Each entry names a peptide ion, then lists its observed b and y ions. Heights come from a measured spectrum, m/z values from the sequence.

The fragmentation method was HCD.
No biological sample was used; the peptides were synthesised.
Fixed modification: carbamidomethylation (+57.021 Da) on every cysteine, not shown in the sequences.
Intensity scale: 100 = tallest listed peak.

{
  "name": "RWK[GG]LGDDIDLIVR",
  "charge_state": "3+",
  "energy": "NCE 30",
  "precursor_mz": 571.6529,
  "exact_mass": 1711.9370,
  "data": [[175.12,11,"y1+"],[274.19,8,"y2+"],[293.17,2,"b3++"],[343.19,6,"b2+"],[349.71,4,"b4++"],[364.74,2,"y6++"],[378.22,1,"b5++"],[387.27,23,"y3+"],[435.73,5,"b6++"],[493.25,16,"b7++"],[500.36,32,"y4+"],[549.79,4,"b8++"],[585.33,12,"b3+"],[607.30,7,"b9++"],[615.38,100,"y5+"],[698.41,10,"b4+"],[728.47,17,"y6+"],[755.43,6,"b5+"],[843.49,13,"y7+"],[870.46,6,"b6+"],[985.48,26,"b7+"],[1015.54,13,"y9+"],[1098.57,2,"b8+"],[1128.63,2,"y10+"],[1213.60,4,"b9+"]]
}

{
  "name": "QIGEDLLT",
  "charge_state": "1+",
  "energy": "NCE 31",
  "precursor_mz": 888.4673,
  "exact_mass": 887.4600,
  "data": [[233.15,14,"y2+"],[242.15,62,"b2+"],[428.21,27,"b4+"],[543.24,70,"b5+"],[656.33,100,"b6+"],[769.41,41,"b7+"]]
}

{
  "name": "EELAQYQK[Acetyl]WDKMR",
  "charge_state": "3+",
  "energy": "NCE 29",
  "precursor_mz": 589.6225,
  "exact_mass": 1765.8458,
  "data": [[175.12,18,"y1+"],[259.09,30,"b2+"],[306.16,4,"y2+"],[372.18,3,"b3+"],[434.25,21,"y3+"],[453.24,15,"y6++"],[517.27,14,"y7++"],[549.28,13,"y4+"],[598.80,96,"y8++"],[662.83,55,"y9++"],[698.35,100,"y10++"],[735.36,24,"y5+"],[754.89,34,"y11++"],[905.47,23,"y6+"],[1033.52,16,"y7+"],[1196.59,10,"y8+"]]
}

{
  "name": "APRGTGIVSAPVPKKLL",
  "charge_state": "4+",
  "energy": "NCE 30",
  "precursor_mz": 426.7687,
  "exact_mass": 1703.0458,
  "data": [[132.10,16,"y1+"],[169.10,12,"b2+"],[242.14,2,"b5++"],[245.19,4,"y2+"],[270.65,5,"b6++"],[299.72,36,"y5++"],[325.20,2,"b3+"],[327.19,19,"b7++"],[351.23,2,"y10+++"],[373.28,24,"y3+"],[376.72,29,"b8++"],[382.22,2,"b4+"],[397.78,37,"y7++"],[420.24,49,"b9++"],[455.76,22,"b10++"],[476.81,21,"y9++"],[483.27,4,"b5+"],[501.38,7,"y4+"],[504.29,3,"b11++"],[526.35,15,"y10++"],[540.29,53,"b6+"],[598.43,100,"y5+"],[653.37,55,"b7+"],[697.50,6,"y6+"],[752.44,10,"b8+"],[839.47,7,"b9+"],[865.59,1,"y8+"],[910.51,8,"b10+"],[952.62,2,"y9+"]]
}